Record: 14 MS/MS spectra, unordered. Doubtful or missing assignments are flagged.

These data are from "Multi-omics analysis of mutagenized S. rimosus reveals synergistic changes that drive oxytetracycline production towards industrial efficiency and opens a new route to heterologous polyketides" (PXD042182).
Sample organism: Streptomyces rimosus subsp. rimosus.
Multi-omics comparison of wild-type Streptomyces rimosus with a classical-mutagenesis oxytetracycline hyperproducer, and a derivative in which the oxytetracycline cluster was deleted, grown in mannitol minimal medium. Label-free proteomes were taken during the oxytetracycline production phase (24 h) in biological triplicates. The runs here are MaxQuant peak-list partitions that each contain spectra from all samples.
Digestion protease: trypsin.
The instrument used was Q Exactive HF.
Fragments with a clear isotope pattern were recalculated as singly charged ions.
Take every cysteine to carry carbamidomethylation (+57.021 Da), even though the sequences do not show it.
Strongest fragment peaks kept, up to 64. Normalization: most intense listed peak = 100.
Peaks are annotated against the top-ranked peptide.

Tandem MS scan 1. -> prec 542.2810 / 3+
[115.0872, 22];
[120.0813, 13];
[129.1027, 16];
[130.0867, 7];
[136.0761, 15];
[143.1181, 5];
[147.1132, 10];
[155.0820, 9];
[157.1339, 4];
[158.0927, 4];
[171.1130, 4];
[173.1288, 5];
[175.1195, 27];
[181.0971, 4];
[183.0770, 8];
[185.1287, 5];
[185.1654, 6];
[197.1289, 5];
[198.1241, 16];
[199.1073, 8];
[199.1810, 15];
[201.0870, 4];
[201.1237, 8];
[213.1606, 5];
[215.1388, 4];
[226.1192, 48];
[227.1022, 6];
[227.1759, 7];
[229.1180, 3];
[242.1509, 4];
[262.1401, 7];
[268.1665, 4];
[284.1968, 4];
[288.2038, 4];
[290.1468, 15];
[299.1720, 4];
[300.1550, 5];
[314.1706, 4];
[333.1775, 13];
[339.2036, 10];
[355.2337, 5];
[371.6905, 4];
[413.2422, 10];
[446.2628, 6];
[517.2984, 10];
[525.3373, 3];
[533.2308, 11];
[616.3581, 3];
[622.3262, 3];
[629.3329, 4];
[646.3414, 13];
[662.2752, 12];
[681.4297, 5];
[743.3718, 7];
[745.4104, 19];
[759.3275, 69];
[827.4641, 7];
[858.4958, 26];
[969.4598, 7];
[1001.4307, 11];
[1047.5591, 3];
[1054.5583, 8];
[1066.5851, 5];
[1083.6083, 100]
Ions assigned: 175.1195 y1, 290.1468 y2, 533.2308 y4, 662.2752 y5, 759.3275 y6, 1001.4307 y10, 227.1759 b2, 284.1968 b3, 355.2337 b4, 525.3373 b6, 681.4297 b8, 158.0927 y1-17, 199.1810 a2, 226.1192 GAP internal, 242.1509 IGA internal, 299.1720 GAIG internal
Proposed peptide: LIGAIGVGGGAPEQDDR
ID confidence: 99%
Modified residues: none
Explained intensity: 34%
Cleavages seen: 11 of 16
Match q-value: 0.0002
From protein: Heme-binding protein (SRIMR7_19460, A0ABY3Z2Z9)
Neutral mass: 1623.821 Da
Order not fixed by the main ion series: I5-G6, G9-A11, Q14-D15

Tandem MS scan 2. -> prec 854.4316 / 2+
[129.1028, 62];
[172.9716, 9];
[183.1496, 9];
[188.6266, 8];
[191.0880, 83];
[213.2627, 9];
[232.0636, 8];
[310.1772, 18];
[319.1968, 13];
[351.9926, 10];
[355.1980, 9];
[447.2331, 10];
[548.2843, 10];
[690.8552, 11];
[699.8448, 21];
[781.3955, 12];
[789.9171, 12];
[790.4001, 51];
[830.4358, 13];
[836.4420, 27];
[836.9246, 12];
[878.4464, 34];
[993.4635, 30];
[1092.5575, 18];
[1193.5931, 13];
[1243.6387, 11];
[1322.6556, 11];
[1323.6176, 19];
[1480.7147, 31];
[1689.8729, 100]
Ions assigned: 310.1772 y2, 447.2331 y3, 548.2843 y4, 878.4464 y8, 993.4635 y9, 1193.5931 y11, 1480.7147 y14, 830.4358 b8, 699.8448 b14^2+, 129.1028 y1-18, 1243.6387 b13-18
Proposed peptide: KVGTETVDGTATTHYK
ID confidence: 90%
Modified residues: none
Explained intensity: 37%
Cleavages seen: 7 of 15
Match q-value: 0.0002
From protein: LppX_LprAFG lipoprotein (SRIMR7_37200, A0ABY3ZDB8)
Neutral mass: 1706.849 Da
Order not fixed by the main ion series: K1-V2, G3-E5, T6-V7, G9-T12, Y15-K16

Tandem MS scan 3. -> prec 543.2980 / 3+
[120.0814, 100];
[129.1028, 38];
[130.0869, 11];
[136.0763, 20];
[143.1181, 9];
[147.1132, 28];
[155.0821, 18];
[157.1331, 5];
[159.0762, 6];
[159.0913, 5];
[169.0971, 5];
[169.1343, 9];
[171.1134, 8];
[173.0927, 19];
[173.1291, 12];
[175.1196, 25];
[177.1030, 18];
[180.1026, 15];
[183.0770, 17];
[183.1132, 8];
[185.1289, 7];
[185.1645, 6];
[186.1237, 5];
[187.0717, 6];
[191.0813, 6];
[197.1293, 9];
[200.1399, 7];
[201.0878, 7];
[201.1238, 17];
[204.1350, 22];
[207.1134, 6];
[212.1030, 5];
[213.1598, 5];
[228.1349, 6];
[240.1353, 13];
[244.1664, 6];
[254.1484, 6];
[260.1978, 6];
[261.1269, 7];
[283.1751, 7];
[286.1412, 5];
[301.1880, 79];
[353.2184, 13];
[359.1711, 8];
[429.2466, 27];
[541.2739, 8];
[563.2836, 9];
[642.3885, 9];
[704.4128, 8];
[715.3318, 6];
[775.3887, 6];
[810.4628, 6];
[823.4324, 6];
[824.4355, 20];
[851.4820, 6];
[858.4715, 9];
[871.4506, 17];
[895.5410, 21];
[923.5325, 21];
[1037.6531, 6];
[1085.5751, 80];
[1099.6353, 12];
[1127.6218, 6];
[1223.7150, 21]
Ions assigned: 147.1132 y1, 204.1350 y2, 301.1880 y3, 1037.6531 y10, 1223.7150 y12, 201.0878 b2, 129.1028 y1-18, 130.0869 y1-17, 186.1237 y2-18, 283.1751 y3-18, 183.0770 b2-18, 173.0927 a2, 286.1412 GEV internal, 120.0814 imm F
Proposed peptide: EAGFGEVRPGLTIPGK
ID confidence: 90%
Modified residues: none
Explained intensity: 39%
Cleavages seen: 6 of 15
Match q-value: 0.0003
From protein: Acyl-CoA dehydrogenase (mmgC6, A0ABY3YV87)
Neutral mass: 1626.872 Da
Order not fixed by the main ion series: E1-A2, G3-F4, G5-E6, V7-I13

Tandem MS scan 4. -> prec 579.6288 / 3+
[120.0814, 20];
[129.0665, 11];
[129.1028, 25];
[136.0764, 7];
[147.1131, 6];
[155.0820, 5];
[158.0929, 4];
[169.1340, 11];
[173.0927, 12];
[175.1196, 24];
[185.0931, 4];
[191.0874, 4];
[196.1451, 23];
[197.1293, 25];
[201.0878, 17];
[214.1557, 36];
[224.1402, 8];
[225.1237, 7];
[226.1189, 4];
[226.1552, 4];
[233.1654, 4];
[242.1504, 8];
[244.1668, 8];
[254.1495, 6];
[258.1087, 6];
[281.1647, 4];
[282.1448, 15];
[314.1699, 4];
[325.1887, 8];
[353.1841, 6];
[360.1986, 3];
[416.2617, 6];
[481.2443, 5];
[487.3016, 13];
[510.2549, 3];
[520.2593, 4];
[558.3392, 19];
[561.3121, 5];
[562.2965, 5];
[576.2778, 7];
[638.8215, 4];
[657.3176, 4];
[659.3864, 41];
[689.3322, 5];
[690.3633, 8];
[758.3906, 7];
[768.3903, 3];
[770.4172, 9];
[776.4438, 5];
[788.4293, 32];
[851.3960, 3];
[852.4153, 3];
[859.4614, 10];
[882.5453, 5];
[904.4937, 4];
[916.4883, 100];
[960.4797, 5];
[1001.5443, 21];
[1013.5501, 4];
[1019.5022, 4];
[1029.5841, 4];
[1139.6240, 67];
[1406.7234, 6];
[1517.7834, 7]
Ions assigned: 147.1131 y1, 244.1668 y2, 1019.5022 y11, 510.2549 y11^2+, 638.8215 y14^2+, 201.0878 b2, 314.1699 b3, 129.1028 y1-18, 226.1552 y2-18, 173.0927 a2, 120.0814 imm F
Proposed peptide: AELFGSLGATGHGHGTPK
ID confidence: 90%
Modified residues: none
Explained intensity: 14%
Cleavages seen: 6 of 17
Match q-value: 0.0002
From protein: L-serine dehydratase (sdaA, A0ABY3YXR7)
Neutral mass: 1735.865 Da
Order not fixed by the main ion series: A1-E2, G5-L7, G8-T16

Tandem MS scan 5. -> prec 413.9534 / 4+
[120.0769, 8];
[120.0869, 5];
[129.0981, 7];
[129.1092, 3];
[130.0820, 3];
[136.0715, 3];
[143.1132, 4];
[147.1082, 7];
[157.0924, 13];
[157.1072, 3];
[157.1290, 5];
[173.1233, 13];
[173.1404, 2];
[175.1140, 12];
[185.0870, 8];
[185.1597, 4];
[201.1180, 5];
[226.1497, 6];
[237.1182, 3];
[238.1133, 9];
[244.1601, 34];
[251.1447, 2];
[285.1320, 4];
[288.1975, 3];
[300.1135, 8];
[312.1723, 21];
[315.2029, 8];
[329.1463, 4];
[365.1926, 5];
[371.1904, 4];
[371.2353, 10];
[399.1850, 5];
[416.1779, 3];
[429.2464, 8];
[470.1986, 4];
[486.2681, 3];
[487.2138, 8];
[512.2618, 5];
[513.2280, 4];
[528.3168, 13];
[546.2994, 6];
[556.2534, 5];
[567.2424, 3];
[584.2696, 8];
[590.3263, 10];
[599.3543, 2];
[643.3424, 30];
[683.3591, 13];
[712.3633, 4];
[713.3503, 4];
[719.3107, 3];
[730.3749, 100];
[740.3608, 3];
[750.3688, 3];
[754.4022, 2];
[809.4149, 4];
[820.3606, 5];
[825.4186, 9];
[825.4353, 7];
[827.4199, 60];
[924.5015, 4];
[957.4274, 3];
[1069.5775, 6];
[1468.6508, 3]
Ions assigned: 312.1723 y2, 556.2534 y4, 719.3107 y5, 820.3606 y6, 957.4274 y7, 1468.6508 y12, 157.1072 y1-18, 470.1986 y7-18^2+
Proposed peptide: ALHGGIFHTYEDHR
ID confidence: 90%
Modified residues: none
Explained intensity: 8%
Cleavages seen: 6 of 13
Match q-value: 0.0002
From protein: 3-phosphoshikimate 1-carboxyvinyltransferase (aroA1, A0ABY3Z0P3)
Neutral mass: 1651.784 Da
Order not fixed by the main ion series: A1-L2, H3-F7, E11-D12, H13-R14

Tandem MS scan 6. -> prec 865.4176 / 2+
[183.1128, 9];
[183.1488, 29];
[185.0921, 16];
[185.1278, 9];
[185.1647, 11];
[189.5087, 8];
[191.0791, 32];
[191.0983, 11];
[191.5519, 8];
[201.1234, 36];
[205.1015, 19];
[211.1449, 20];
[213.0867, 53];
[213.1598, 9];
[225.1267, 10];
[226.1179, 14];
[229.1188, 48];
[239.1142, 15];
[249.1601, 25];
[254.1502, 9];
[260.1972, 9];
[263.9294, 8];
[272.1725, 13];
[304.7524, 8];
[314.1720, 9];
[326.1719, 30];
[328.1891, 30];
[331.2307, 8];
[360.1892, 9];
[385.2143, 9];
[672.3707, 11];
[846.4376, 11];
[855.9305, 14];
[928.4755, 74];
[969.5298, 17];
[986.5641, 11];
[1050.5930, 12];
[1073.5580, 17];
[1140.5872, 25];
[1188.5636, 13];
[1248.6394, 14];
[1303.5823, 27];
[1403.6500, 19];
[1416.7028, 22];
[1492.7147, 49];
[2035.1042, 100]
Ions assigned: 928.4755 y7, 1188.5636 y9, 1303.5823 y10, 229.1188 b2, 328.1891 b3, 201.1234 a2, 314.1720 VVD internal
Proposed peptide: DLVVDMEPFFQAYR
ID confidence: 90%
Modified residues: none
Explained intensity: 25%
Cleavages seen: 5 of 13
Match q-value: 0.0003
From protein: Succinate dehydrogenase iron-sulfur subunit (sdhB, A0ABY3YZP7)
Neutral mass: 1728.821 Da
Order not fixed by the main ion series: D1-L2, M6-E7, P8-R14

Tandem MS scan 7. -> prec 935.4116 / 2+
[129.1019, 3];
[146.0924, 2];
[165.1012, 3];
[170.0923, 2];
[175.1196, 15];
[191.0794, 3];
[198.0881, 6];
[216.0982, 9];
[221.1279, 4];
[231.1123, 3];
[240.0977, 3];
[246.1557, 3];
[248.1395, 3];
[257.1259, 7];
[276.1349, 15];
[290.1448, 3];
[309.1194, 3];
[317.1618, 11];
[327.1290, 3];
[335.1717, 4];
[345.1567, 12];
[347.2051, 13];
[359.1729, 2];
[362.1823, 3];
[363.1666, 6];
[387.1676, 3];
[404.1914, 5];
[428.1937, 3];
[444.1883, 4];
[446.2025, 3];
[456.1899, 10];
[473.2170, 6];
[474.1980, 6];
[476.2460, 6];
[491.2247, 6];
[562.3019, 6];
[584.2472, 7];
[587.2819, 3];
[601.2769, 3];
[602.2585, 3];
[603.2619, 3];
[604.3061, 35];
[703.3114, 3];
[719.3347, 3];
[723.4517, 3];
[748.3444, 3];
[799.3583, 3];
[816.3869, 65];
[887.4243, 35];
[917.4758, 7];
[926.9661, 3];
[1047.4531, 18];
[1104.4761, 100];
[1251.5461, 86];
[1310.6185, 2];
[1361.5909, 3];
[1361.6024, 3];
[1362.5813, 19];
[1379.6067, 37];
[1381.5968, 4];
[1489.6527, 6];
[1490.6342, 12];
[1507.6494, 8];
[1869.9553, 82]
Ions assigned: 175.1196 y1, 246.1557 y2, 347.2051 y3, 476.2460 y4, 604.3061 y5, 719.3347 y6, 816.3869 y7, 887.4243 y8, 1047.4531 y9, 1104.4761 y10, 1251.5461 y11, 1379.6067 y12, 1507.6494 y13, 216.0982 b3, 363.1666 b4, 491.2247 b5, 587.2819 y5-17, 799.3583 y7-17, 1361.5909 y12-18, 1362.5813 y12-17, 1489.6527 y13-18, 1490.6342 y13-17, 198.0881 b3-18, 345.1567 b4-18, 473.2170 b5-18, 474.1980 b5-17, 601.2769 b6-18, 602.2585 b6-17, 748.3444 b7-18, 335.1717 a4, 248.1395 FQ-28 internal, 257.1259 QQ internal, 276.1349 FQ internal, 404.1914 FQQ internal
Proposed peptide: GGTFQQFGCAPDQETAR
ID confidence: 99%
Modified residues: only the fixed ones
Explained intensity: 75%
Cleavages seen: 14 of 16
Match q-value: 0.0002
From protein: 2-deoxy-scyllo-inosamine dehydrogenase (neoA1, A0ABY3YUB6)
Neutral mass: 1868.809 Da
Order not fixed by the main ion series: G1-T3

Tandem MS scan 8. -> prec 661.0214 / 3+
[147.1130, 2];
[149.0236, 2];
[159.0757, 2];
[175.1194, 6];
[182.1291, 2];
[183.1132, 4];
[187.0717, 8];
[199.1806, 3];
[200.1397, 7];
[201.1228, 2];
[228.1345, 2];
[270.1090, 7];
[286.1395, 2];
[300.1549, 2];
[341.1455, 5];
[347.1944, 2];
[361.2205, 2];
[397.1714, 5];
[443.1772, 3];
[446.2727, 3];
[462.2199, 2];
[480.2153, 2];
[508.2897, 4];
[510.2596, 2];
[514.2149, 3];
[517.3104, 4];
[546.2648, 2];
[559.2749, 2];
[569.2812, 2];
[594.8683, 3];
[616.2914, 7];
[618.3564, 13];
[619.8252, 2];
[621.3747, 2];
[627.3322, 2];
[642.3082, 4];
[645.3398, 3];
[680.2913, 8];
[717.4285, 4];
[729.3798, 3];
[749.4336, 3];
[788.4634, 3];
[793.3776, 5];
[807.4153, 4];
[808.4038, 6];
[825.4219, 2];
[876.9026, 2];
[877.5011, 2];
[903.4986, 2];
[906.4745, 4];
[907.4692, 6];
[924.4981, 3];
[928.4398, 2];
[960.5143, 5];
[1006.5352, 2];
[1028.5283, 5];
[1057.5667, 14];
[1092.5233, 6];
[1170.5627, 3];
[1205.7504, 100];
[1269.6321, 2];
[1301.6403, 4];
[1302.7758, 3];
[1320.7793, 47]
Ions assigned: 175.1194 y1, 446.2727 y4, 517.3104 y5, 618.3564 y6, 717.4285 y7, 788.4634 y8, 903.4986 y9, 960.5143 y10, 1057.5667 y11, 825.4219 b7, 924.4981 b8, 546.2648 b5-17, 645.3398 b6-17, 807.4153 b7-18, 808.4038 b7-17, 907.4692 b8-17, 270.1090 PGD internal, 286.1395 DAV internal, 341.1455 PGDA internal
Proposed peptide: QPVHTVYVPGDAVTAGTIR
ID confidence: 99%
Modified residues: none
Explained intensity: 25%
Cleavages seen: 10 of 18
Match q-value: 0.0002
From protein: Aldolase (SRIMR7_34790, A0ABY3ZD56)
Neutral mass: 1980.042 Da
Order not fixed by the main ion series: Q1-Y7, G16-I18

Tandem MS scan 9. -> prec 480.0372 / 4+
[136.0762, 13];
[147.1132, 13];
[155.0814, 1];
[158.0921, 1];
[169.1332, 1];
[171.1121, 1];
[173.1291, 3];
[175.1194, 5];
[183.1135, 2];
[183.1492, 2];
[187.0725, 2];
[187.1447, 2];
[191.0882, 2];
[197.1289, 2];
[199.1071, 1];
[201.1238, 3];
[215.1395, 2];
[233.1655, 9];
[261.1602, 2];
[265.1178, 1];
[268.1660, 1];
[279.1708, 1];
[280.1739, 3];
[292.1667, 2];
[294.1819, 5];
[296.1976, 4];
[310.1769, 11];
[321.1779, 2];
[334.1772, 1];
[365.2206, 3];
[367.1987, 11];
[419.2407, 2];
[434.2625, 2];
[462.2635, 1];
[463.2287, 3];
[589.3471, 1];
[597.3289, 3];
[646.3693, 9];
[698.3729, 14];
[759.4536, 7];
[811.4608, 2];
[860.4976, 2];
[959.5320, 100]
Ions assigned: 147.1132 y1, 759.4536 y16^2+
Proposed peptide: QAVTGALLHSLAGGLGPVKK
ID confidence: 60%
Neutral mass: 1916.120 Da

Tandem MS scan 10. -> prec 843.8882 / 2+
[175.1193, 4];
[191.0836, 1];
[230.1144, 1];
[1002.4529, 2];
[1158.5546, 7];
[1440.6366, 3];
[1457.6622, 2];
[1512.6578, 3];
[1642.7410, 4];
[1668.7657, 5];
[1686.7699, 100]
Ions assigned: 175.1193 y1, 1002.4529 y10, 1158.5546 y11, 1457.6622 y14, 230.1144 b2, 1512.6578 b15, 1440.6366 y14-17, 1686.7699 precursor
Proposed peptide: TQPSDRPESSTGPGDR
ID confidence: 90%
Modified residues: none
Explained intensity: 92%
Cleavages seen: 4 of 15
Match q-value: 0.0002
From protein: NAD(P)H dehydrogenase (Quinone) (SRIMR7_17385, A0ABY3Z0U8)
Neutral mass: 1685.762 Da
Order not fixed by the main ion series: T1-Q2, P3-D5, P7-D15

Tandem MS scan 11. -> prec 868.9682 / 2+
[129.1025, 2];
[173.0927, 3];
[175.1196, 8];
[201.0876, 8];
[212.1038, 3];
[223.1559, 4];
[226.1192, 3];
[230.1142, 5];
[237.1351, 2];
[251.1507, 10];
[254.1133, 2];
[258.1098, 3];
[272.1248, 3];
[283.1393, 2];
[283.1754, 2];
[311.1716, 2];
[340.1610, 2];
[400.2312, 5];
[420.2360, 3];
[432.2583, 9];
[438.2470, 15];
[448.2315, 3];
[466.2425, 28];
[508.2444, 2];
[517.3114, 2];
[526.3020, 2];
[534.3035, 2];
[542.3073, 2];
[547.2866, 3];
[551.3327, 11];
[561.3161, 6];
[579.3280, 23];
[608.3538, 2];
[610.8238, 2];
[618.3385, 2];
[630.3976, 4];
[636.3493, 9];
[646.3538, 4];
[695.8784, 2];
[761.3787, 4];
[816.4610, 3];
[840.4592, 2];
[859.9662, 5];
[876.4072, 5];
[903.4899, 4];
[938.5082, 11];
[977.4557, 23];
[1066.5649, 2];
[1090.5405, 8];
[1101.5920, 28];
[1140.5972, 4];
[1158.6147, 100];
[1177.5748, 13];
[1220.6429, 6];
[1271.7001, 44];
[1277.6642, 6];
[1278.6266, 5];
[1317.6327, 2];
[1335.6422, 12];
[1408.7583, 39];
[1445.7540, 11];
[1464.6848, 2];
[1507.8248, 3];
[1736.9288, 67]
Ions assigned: 175.1196 y1, 517.3114 y5, 630.3976 y6, 816.4610 y8, 903.4899 y9, 1101.5920 y11, 1158.6147 y12, 1271.7001 y13, 1408.7583 y14, 1507.8248 y15, 230.1142 b3, 466.2425 b5, 579.3280 b6, 636.3493 b7, 610.8238 b13^2+, 1277.6642 b14, 1140.5972 y12-18, 695.8784 y14-18^2+, 212.1038 b3-18, 311.1716 b4-18, 448.2315 b5-18, 561.3161 b6-18, 618.3385 b7-18, 438.2470 a5, 551.3327 a6, 608.3538 a7, 859.9662 precursor-18^2+, 1736.9288 precursor, 173.0927 TA internal, 223.1559 HL-28 internal, 237.1351 VH internal, 251.1507 HL internal
Proposed peptide: AGTVHLGPTSGEIGTALR
ID confidence: 99%
Modified residues: none
Explained intensity: 73%
Cleavages seen: 11 of 17
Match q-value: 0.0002
From protein: Zeta-carotene-forming phytoene desaturase (carA2, A0ABY3YWC2)
Neutral mass: 1735.922 Da
Order not fixed by the main ion series: A1-T3, P8-T9, G11-E12, T15-L17

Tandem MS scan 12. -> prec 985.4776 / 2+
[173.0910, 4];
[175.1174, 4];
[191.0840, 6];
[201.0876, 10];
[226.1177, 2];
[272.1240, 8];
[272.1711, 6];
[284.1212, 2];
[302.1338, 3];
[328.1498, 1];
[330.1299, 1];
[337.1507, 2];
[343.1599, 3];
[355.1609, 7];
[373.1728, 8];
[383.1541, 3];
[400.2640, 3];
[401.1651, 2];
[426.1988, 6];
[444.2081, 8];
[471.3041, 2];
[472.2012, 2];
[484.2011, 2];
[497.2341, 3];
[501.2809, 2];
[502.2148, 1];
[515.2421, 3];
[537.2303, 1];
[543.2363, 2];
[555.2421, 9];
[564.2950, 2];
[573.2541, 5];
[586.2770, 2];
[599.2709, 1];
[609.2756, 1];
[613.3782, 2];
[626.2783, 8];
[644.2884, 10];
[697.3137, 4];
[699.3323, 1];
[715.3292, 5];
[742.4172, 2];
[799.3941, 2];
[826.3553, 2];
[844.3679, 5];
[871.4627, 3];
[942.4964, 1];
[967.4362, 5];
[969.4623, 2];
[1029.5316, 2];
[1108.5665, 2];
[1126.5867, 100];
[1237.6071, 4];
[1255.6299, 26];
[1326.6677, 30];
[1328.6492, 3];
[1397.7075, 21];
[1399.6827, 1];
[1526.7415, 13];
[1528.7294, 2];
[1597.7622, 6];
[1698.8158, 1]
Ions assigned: 175.1174 y1, 272.1711 y2, 400.2640 y3, 471.3041 y4, 613.3782 y6, 742.4172 y7, 871.4627 y8, 942.4964 y9, 1029.5316 y10, 1126.5867 y11, 1255.6299 y12, 1326.6677 y13, 1397.7075 y14, 1526.7415 y15, 1597.7622 y16, 799.3941 y16^2+, 1698.8158 y17, 201.0876 b2, 272.1240 b3, 373.1728 b4, 444.2081 b5, 573.2541 b6, 644.2884 b7, 715.3292 b8, 844.3679 b9, 1108.5665 y11-18, 1237.6071 y12-18, 355.1609 b4-18, 426.1988 b5-18, 555.2421 b6-18, 626.2783 b7-18, 697.3137 b8-18, 826.3553 b9-18, 173.0910 a2, 302.1338 EAT internal, 330.1299 AEE internal, 343.1599 AEAA internal, 401.1651 EAAE internal
Proposed peptide: AEATAEAAEPSAEEAAAKPR
ID confidence: 99%
Modified residues: none
Explained intensity: 86%
Cleavages seen: 17 of 19
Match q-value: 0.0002
From protein: RNA helicase (cshA, A0ABY3Z3Z7)
Neutral mass: 1968.941 Da
Order not fixed by the main ion series: A1-E2

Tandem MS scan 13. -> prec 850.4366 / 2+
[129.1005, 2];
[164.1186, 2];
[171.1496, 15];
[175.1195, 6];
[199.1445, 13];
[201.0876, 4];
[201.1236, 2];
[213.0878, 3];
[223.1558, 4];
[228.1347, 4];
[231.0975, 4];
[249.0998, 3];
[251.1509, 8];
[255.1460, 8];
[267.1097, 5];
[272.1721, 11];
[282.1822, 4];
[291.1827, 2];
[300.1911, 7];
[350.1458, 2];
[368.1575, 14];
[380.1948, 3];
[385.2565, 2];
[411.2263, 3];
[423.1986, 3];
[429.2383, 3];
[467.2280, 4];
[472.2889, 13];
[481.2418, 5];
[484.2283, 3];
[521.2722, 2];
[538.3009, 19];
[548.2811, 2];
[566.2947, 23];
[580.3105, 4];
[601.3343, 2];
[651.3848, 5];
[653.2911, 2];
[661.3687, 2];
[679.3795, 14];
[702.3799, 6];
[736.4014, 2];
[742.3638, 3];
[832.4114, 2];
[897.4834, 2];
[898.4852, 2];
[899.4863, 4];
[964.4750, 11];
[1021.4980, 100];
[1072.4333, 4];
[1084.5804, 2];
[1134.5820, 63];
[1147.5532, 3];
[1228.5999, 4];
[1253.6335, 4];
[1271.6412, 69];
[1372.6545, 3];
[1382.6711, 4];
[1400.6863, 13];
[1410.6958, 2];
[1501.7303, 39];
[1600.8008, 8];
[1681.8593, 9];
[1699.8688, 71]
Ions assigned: 175.1195 y1, 272.1721 y2, 385.2565 y3, 472.2889 y4, 601.3343 y5, 702.3799 y6, 964.4750 y8, 1021.4980 y9, 1134.5820 y10, 1271.6412 y11, 1400.6863 y12, 1501.7303 y13, 1600.8008 y14, 199.1445 b2, 300.1911 b3, 429.2383 b4, 566.2947 b5, 679.3795 b6, 736.4014 b7, 255.1460 y2-17, 1253.6335 y11-18, 1382.6711 y12-18, 742.3638 y13-18^2+, 282.1822 b3-18, 411.2263 b4-18, 548.2811 b5-18, 661.3687 b6-18, 1410.6958 b13-18, 171.1496 a2, 538.3009 a5, 651.3848 a6, 1699.8688 precursor, 201.1236 VT internal, 213.0878 TE-18 internal, 223.1558 HL-28 internal, 231.0975 TE internal, 249.0998 EH-18 internal, 251.1509 HL internal, 267.1097 EH internal, 350.1458 TEH-18 internal, 368.1575 TEH internal, 380.1948 EHL internal, 423.1986 HLGD internal, 467.2280 VTEH internal, 481.2418 TEHL internal
Proposed peptide: VVTEHLGDFTESLPR
ID confidence: 99%
Modified residues: none
Explained intensity: 91%
Cleavages seen: 13 of 14
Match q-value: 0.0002
From protein: Aminopeptidase N (pepN5, A0ABY3Z653)
Neutral mass: 1698.859 Da
Order not fixed by the main ion series: D8-F9

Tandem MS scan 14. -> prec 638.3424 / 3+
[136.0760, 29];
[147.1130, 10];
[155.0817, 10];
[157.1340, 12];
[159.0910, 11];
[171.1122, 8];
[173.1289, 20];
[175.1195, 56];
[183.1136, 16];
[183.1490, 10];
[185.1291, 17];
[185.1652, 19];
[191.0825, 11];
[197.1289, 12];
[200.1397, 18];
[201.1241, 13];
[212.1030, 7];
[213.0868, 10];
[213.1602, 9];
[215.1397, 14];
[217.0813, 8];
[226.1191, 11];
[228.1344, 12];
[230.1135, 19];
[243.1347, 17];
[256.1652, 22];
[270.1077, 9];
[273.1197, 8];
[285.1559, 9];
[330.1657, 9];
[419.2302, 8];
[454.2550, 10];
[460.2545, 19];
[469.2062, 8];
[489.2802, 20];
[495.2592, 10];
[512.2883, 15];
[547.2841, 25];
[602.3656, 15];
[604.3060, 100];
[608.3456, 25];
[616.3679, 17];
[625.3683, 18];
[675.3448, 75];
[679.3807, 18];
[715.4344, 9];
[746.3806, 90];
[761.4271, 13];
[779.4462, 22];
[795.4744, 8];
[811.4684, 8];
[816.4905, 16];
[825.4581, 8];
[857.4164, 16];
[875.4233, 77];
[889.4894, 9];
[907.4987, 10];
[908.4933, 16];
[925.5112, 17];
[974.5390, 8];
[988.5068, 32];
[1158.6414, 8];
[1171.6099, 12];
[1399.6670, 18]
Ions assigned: 175.1195 y1, 460.2545 y4, 547.2841 y5, 604.3060 y6, 675.3448 y7, 746.3806 y8, 875.4233 y9, 988.5068 y10, 228.1344 b2, 512.2883 b5, 625.3683 b6, 925.5112 b9, 273.1197 y2-17, 857.4164 y9-18, 495.2592 b5-17, 608.3456 b6-17, 679.3807 b7-17, 779.4462 b8-18, 907.4987 b9-18, 908.4933 b9-17, 200.1397 a2, 157.1340 LA-28 internal, 171.1122 LG internal, 185.1291 LA internal, 185.1652 VL-28 internal, 212.1030 TQ-18 internal, 213.1602 VL internal, 215.1397 LE-28 internal, 230.1135 TQ internal, 243.1347 LE internal, 285.1559 LGN internal
Proposed peptide: QVLGNLATQLEAAGSGLDR
ID confidence: 99%
Modified residues: none
Explained intensity: 67%
Cleavages seen: 11 of 18
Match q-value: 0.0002
From protein: Enamine/imine deaminase (yabJ1, A0ABY3YY38)
Neutral mass: 1912.005 Da
Order not fixed by the main ion series: Q1-V2, L3-N5, A7-Q9, G16-D18